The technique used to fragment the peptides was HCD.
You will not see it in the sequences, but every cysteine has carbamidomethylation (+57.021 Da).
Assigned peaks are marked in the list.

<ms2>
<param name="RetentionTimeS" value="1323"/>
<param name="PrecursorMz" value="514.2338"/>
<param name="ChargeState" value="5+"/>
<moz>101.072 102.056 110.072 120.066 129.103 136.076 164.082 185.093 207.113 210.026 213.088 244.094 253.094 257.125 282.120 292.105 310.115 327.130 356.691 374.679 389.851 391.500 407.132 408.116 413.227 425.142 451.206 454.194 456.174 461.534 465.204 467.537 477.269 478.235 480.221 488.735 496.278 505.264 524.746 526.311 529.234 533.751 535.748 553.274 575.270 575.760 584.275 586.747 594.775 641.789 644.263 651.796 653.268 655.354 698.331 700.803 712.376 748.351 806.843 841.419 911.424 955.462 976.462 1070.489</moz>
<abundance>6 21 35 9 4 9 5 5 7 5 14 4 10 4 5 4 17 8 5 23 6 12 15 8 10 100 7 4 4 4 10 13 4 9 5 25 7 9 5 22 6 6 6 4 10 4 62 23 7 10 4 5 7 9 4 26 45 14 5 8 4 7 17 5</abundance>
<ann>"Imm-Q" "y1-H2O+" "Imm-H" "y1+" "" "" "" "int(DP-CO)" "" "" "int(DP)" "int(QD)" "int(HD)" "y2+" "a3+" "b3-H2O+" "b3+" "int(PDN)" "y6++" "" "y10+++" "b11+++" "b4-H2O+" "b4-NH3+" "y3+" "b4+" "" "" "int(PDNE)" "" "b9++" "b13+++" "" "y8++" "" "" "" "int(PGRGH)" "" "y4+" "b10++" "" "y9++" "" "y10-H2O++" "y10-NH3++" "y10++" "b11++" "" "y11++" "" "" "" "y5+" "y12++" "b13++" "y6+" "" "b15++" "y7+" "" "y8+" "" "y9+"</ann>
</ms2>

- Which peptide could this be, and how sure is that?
  #1 N[Deamidated]GHDPGRGHQDLDPDNEGELRHT (0.99)

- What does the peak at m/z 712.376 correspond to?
  mz=712.376; ion=y6+; description=the last 6 residues (GELRHT), charge 1+